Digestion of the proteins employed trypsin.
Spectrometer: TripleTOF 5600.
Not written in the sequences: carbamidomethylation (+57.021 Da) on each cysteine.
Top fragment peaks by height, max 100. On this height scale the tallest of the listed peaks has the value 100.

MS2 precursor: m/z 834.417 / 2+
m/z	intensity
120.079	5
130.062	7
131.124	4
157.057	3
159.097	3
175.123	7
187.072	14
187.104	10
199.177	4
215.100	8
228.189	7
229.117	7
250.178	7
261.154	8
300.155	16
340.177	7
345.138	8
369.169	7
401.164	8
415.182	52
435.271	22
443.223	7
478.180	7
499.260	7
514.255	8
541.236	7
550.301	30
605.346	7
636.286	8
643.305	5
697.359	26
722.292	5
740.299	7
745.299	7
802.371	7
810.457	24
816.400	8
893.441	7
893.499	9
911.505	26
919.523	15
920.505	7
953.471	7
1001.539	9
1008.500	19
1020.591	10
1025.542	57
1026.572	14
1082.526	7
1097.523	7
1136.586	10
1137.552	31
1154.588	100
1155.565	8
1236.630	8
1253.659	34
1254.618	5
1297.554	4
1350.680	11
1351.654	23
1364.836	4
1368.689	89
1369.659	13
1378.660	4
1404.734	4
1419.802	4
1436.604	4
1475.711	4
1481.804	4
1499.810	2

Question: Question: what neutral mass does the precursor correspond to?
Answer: 1666.819 Da, i.e. (m/z − 1.00728) × 2.

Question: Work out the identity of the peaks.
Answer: y3 435.271 | y4 550.301 | y5 697.359 | y6 810.457 | y7 911.505 | y8 1025.542 | y9 1154.588 | y10 1253.659 | y11 1368.689 | b2 187.072 | b3 300.155 | b4 415.182 | b5 514.255 | b6 643.305 | y7-18 893.499 | y8-17 1008.500 | y9-18 1136.586 | y9-17 1137.552 | y10-17 1236.630 | y11-18 1350.680 | y11-17 1351.654 | b7-17 740.299 | b9-18 953.471 | b13-18 1475.711 | F immonium 120.079

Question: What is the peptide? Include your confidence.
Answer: DAIDVENTIFDFIR (high)